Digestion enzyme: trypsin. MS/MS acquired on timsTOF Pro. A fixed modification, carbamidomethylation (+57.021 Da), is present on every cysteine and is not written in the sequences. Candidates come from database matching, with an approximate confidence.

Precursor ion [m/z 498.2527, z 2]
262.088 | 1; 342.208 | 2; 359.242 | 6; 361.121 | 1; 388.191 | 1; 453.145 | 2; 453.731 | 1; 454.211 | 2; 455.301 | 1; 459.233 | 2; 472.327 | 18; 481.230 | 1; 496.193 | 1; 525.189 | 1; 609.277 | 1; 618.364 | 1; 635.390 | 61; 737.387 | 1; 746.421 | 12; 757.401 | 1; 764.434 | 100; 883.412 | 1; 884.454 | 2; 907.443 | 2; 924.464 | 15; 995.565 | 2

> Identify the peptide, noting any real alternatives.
{"ACEYLALR": "99%"}

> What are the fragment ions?
359.242  y(3)
361.121  b(3)
453.145  int. CEY
453.731  y(7)-H2O++
455.301  y(4)-NH3
472.327  y(4)
618.364  y(5)-NH3
635.390  y(5)
746.421  y(6)-H2O
764.434  y(6)
907.443  y(7)-NH3
924.464  y(7)

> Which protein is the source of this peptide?
AP-2 complex subunit alpha (AM588_10003285, W2JM12), residues 605 to 612; the same sequence is also encoded elsewhere (other genes: 1).

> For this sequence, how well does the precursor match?
With a calculated m/z of 498.2526, the error comes to +0.2 ppm.

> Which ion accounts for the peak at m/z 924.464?
For m/z 924.464, the assignment is y(7): the last 7 residues (CEYLALR), charge 1+.